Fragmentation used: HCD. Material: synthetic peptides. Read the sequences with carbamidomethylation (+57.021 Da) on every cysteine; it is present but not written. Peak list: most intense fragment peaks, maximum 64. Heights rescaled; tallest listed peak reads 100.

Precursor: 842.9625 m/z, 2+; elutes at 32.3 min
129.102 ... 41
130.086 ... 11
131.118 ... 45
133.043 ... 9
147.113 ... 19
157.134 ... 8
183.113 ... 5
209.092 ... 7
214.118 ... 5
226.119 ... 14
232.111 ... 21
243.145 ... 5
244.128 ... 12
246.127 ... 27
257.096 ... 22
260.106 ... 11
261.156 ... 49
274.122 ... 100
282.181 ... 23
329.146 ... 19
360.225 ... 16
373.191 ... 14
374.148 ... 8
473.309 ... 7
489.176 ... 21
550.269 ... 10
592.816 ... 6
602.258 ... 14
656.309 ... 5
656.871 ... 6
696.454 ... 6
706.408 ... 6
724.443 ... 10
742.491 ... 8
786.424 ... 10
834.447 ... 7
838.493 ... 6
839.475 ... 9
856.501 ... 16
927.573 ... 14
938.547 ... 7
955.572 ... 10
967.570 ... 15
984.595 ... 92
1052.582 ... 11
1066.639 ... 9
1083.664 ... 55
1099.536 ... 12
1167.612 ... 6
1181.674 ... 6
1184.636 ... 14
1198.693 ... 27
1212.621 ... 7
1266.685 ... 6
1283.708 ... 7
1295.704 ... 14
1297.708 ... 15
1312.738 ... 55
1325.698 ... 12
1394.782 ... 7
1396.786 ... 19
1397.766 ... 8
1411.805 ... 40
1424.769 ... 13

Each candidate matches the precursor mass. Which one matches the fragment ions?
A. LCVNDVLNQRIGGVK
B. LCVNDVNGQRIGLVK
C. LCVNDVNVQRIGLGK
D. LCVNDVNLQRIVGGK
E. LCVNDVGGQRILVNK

Option E: LCVNDVGGQRILVNK.

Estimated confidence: 0.99
Interpreted peaks:
147.113 → y1+
261.156 → y2+
360.225 → y3+
473.309 → y4+
742.491 → y6+
927.573 → y8+
984.595 → y9+
1083.664 → y10+
1198.693 → y11+
1312.738 → y12+
656.871 → y12++
1411.805 → y13+
706.408 → y13++
786.424 → y14++
274.122 → b2+
373.191 → b3+
602.258 → b5+
1099.536 → b10+
550.269 → b10++
1212.621 → b11+
1325.698 → b12+
1424.769 → b13+
129.102 → y1-H2O+
130.086 → y1-NH3+
243.145 → y2-H2O+
244.128 → y2-NH3+
967.570 → y9-NH3+
1066.639 → y10-NH3+
1181.674 → y11-NH3+
1295.704 → y12-NH3+
1394.782 → y13-NH3+
246.127 → a2+
1297.708 → a12+
834.447 → prec-NH3++
214.118 → internal VN
232.111 → internal CV-CO
260.106 → internal CV
329.146 → internal VND
374.148 → internal CVN
489.176 → internal CVND
133.043 → imm C(cam)